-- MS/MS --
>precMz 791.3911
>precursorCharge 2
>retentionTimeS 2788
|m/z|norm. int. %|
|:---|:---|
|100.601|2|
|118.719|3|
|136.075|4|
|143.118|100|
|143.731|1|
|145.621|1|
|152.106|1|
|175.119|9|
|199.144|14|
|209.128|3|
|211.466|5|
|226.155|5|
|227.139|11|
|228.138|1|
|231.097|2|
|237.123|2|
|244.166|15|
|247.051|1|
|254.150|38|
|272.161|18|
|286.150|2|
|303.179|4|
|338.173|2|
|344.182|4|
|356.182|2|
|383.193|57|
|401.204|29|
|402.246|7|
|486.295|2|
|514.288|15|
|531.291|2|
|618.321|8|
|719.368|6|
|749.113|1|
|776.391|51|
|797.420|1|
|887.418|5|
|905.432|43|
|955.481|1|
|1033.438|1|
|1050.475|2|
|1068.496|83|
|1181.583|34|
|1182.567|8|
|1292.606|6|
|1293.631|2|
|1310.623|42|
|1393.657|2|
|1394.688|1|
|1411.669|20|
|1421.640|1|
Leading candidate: [Carbamidomethyl]-ITEIYEGTSEVQR
Certainty: 80%
Observed mass: 1580.768 Da
What each peak is: {"136.08": "immonium Y", "143.12": "a_1", "175.12": "y_1", "231.10": "internal TE", "244.17": "a_2", "254.15": "b_2-H2O", "272.16": "b_2", "286.15": "y_2-NH3", "303.18": "y_2", "344.18": "internal TEI", "383.19": "b_3-H2O", "401.20": "b_3", "402.25": "y_3", "486.30": "a_4", "514.29": "b_4", "531.29": "y_4", "618.32": "y_5", "719.37": "y_6", "776.39": "y_7", "887.42": "y_8-H2O", "905.43": "y_8", "1068.50": "y_9", "1181.58": "y_10", "1292.61": "y_11-H2O", "1310.62": "y_11", "1393.66": "y_12-H2O", "1411.67": "y_12"}

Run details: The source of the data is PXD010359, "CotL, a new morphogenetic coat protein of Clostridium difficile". Source organism: Clostridioides difficile 630. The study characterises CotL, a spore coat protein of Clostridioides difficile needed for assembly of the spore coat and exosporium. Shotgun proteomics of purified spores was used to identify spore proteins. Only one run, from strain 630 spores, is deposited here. Sample details: strain: 630; material: spores; extract: total spore proteins, urea 8 M. Enzyme: trypsin. MS instrument: Q Exactive HF | fragmentation: HCD.